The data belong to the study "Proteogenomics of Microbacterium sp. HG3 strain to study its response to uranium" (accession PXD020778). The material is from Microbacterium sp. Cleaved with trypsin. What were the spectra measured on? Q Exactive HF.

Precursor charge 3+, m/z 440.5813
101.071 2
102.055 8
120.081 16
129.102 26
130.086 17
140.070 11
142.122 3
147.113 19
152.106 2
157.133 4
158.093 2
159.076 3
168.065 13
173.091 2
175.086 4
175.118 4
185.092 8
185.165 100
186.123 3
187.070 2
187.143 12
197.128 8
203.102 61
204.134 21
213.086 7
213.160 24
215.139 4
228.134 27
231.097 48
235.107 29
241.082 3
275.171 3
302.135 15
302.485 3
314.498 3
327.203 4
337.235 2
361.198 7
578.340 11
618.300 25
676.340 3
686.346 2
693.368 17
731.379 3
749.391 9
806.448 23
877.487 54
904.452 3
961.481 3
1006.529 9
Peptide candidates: {"VLTEALDRFAGK": "99%"}
Calculated mass: 1318.7245 Da; Matched intensity: 74%; Bond coverage: 9 of 11; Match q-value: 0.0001; Neutral mass: 1318.722 Da
Peaks accounted for:
101.071 2 ?
102.055 8 Imm-E
120.081 16 Imm-F
129.102 26 y1-H2O
130.086 17 y1-NH3
140.070 11 ?
142.122 3 ?
147.113 19 y1
152.106 2 ?
157.133 4 ?
158.093 2 ?
159.076 3 ?
168.065 13 ?
173.091 2 ?
175.086 4 ?
175.118 4 ?
185.092 8 ?
185.165 100 a2
186.123 3 y2-H2O
187.070 2 ?
187.143 12 int LT-CO
197.128 8 int LT-H2O
203.102 61 int TE-CO
204.134 21 y2
213.086 7 int TE-H2O
213.160 24 b2
215.139 4 int LT
228.134 27 ?
231.097 48 int TE
235.107 29 ?
241.082 3 ?
275.171 3 y3
302.135 15 int TEA
302.485 3 ?
314.498 3 ?
327.203 4 ?
337.235 2 ?
361.198 7 ?
578.340 11 y5
618.300 25 ?
676.340 3 y6-NH3
686.346 2 ?
693.368 17 y6
731.379 3 ?
749.391 9 ?
806.448 23 y7
877.487 54 y8
904.452 3 ?
961.481 3 ?
1006.529 9 y9